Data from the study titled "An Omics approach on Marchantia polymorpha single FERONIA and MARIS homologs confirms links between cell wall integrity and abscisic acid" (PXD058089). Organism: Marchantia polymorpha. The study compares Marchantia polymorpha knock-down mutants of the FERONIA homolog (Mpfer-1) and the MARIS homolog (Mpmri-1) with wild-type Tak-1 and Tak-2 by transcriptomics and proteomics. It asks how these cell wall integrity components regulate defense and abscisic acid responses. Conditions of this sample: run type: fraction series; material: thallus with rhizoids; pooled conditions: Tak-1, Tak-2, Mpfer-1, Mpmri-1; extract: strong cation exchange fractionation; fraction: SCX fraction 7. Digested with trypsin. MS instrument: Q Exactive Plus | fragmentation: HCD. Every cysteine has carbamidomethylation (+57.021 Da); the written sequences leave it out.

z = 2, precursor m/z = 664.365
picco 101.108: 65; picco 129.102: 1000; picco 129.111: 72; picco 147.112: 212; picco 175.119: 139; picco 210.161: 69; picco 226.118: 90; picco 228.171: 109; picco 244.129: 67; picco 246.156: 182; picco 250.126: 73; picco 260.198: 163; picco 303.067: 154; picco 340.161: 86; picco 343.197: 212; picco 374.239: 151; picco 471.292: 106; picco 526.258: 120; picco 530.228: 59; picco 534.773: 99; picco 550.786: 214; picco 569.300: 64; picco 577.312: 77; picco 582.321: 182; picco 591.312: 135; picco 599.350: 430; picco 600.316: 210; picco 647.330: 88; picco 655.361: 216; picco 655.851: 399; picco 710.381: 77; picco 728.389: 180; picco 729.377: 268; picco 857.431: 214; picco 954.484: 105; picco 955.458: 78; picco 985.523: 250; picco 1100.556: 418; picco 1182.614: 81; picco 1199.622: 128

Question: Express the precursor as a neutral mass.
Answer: Taking the proton mass 1.00728 off the m/z and then multiplying by 2 gives 1326.715 Da.

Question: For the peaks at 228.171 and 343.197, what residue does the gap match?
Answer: Subtraction gives 115.026, which matches the residue mass of aspartate (D) (115.027).

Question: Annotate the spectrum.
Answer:
mz,ion
101.108,a1
129.102,y1-H2O
147.112,y1
210.161,b2-H2O
226.118,internal PQ
228.171,b2
244.129,internal DK
260.198,y2
340.161,internal PQN
343.197,b3
374.239,y3
471.292,b4
526.258,b9-NH3^2
534.773,b9^2
550.786,y9^2
582.321,b5-H2O
591.312,b10^2
599.350,y5
600.316,y10^2
655.361,parent-H2O^2
655.851,parent-NH3^2
710.381,y6-H2O
728.389,y6
729.377,b6
857.431,y7
954.484,b8
985.523,y8
1100.556,y9
1199.622,y10

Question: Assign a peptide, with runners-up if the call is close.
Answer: KVDKEEPQNLK - 0.99

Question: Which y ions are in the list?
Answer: y1, y2, y3, y5, y6, y7, y8, y9 and y10.